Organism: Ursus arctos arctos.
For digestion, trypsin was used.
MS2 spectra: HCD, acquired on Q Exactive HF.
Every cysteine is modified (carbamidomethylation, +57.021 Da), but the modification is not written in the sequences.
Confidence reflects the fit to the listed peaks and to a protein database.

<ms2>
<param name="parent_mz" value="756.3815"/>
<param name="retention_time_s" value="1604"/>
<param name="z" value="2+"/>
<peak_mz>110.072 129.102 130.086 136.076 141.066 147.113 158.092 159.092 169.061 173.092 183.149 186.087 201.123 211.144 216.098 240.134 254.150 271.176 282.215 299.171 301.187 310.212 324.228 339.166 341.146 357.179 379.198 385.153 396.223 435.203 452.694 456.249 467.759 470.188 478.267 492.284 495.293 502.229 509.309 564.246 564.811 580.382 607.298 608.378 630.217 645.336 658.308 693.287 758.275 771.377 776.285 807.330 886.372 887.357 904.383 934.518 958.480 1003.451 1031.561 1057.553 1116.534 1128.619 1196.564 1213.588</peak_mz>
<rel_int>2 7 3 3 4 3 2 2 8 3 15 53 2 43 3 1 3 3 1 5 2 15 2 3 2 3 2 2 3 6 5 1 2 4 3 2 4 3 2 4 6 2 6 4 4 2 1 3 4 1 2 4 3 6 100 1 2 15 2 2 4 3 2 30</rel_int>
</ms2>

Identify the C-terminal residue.
It is lysine (K).

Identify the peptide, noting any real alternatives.
ANIPLVPNEECQK (confidence 0.99)

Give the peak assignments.
y1-H2O: 129.102
y1-NH3: 130.086
y1: 147.113
a2: 158.092
b2-NH3: 169.061
internal-IP-CO: 183.149
b2: 186.087
internal-IP: 211.144
a3: 271.176
b3: 299.171
internal-PLV: 310.212
internal-IPL: 324.228
internal-PNE: 341.146
b4-NH3: 379.198
b4: 396.223
y3: 435.203
y7^2: 452.694
internal-PNEE: 470.188
b5-NH3: 492.284
y8^2: 502.229
b5: 509.309
y4: 564.246
a6: 580.382
y10^2: 607.298
b6: 608.378
internal-PNEEC: 630.217
y5: 693.287
internal-PNEECQ: 758.275
y6: 807.330
y7-H2O: 886.372
y7-NH3: 887.357
y7: 904.383
y8: 1003.451
y9: 1116.534
y10-NH3: 1196.564
y10: 1213.588

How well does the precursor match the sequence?
The calculated m/z is 756.3798, so the error is +2.3 ppm.

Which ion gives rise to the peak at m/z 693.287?
You are looking at y5 at m/z 693.287, which corresponds to the last 5 residues (EECQK), charge 1+.

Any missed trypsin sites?
No site was missed.

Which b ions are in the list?
b2, b3, b4, b5 and b6.